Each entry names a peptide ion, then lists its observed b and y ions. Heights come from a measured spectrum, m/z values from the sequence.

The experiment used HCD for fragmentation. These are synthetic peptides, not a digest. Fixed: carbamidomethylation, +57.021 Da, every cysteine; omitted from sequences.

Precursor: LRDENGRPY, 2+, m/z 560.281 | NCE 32
182.081 6 y1
270.192 11 b2
279.134 61 y2
385.219 13 b3
421.217 100 b7²⁺
469.744 9 b8²⁺
492.257 10 y4
503.739 8 y8²⁺
514.262 11 b4
606.299 18 y5
628.305 9 b5
685.326 8 b6
735.342 22 y6
841.427 5 b7
850.369 54 y7

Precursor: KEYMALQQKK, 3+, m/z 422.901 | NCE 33
147.113 65 y1
258.145 52 b2
266.166 7 y4²⁺
275.208 93 y2
322.708 24 y5²⁺
358.227 14 y6²⁺
403.266 55 y3
421.208 100 b3
423.747 21 y7²⁺
505.279 14 y8²⁺
531.325 79 y4
552.249 69 b4
560.795 14 b9²⁺
569.800 10 y9²⁺
623.286 93 b5
644.409 72 y5
715.446 79 y6
736.370 10 b6
846.487 31 y7

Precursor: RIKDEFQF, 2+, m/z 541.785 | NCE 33
166.086 48 y1
257.161 9 b4²⁺
270.192 29 b2
294.145 23 y2
321.682 11 b5²⁺
395.216 48 b6²⁺
398.287 22 b3
459.246 39 b7²⁺
513.314 75 b4
642.357 100 b5
789.425 97 b6
917.484 34 b7

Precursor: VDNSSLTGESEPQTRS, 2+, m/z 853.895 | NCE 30
215.103 7 b2
262.151 6 y2
329.146 13 b3
363.199 9 y3
416.178 7 b4
503.210 6 b5
588.310 85 y5
717.341 20 b7
804.385 40 y7
933.427 18 y8
990.437 86 b10
1091.496 100 y10
1119.480 4 b11
1204.580 33 y11
1291.612 23 y12
1378.645 9 y13